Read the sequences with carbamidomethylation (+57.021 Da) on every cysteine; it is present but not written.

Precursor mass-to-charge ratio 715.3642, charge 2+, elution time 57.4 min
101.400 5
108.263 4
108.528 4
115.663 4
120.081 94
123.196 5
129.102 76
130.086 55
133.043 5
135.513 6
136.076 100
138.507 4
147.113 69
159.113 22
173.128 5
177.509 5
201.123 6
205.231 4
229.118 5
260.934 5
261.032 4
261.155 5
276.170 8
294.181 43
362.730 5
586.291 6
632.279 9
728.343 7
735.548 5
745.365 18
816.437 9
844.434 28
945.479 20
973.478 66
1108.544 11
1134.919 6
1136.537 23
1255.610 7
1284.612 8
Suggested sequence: VTCRDLVEYFK
ID confidence: 0.99
Modified residues: only the fixed ones | Calculated mass: 1428.7071 Da | Bond coverage: 7 of 10 | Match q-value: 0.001 | Observed mass: 1428.714 Da
Identified fragments: {"immonium F": 120.081, "y1-H2O": 129.102, "y1-NH3": 130.086, "immonium C(cam)": 133.043, "immonium Y": 136.076, "y1": 147.113, "a2": 173.128, "b2": 201.123, "DL internal": 229.118, "y2-H2O": 276.170, "y2": 294.181, "y4": 586.291, "b5": 632.279, "b6-NH3": 728.343, "b6": 745.365, "a7": 816.437, "b7": 844.434, "a8": 945.479, "b8": 973.478, "a9": 1108.544, "b9": 1136.537}

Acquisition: Sampled organism(s): Mus musculus. Recorded for this sample: fraction: SAX fraction pH 3. For digestion, trypsin was used. How were the ions fragmented? By HCD.